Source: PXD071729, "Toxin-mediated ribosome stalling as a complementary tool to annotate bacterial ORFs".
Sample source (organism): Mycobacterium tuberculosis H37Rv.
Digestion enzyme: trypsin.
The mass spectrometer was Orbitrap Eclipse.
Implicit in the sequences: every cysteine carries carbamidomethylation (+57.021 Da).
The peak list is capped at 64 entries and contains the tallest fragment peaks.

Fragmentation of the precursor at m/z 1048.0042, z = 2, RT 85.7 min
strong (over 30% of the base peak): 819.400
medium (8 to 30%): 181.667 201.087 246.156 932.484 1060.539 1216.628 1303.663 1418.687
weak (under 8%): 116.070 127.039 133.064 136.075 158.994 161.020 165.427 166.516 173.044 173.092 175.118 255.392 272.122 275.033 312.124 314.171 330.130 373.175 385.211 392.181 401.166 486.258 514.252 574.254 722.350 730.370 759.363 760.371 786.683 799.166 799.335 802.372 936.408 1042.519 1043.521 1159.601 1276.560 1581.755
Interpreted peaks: y1 +R = 175.118, y2 +A = 246.156, y6 = 722.350, y7 +P = 819.400, y8 +L = 932.484, y9 +Q = 1060.539, y10 +V = 1159.601, y11 +G = 1216.628, y12 +S = 1303.663, y13 +D = 1418.687, y14 +Y = 1581.755, b2 +AE = 201.087, b3 +A = 272.122, b4 +E = 401.166, b5 +L = 514.252, y7-NH3 = 802.372, y9-H2O = 1042.519, y9-NH3 = 1043.521, a2 = 173.092, a5 = 486.258, AEL internal = 314.171, EAE internal = 330.130, LYD internal = 392.181, PPTYD internal = 574.254, immonium Y = 136.075
Best hit: AEAELYDSGVQLPPTYDAR, 0.99
PTMs: none
Calculated mass: 2093.9906 Da
Precursor error: +1.6 ppm
Explained intensity: 82%
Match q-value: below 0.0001
Source protein: Putative non-heme bromoperoxidase BpoC (bpoC, P9WNH1)
Protein positions: 126-144
Measured neutral mass: 2093.994 Da
Residues whose order the peaks leave open: A1-E2, P14-D17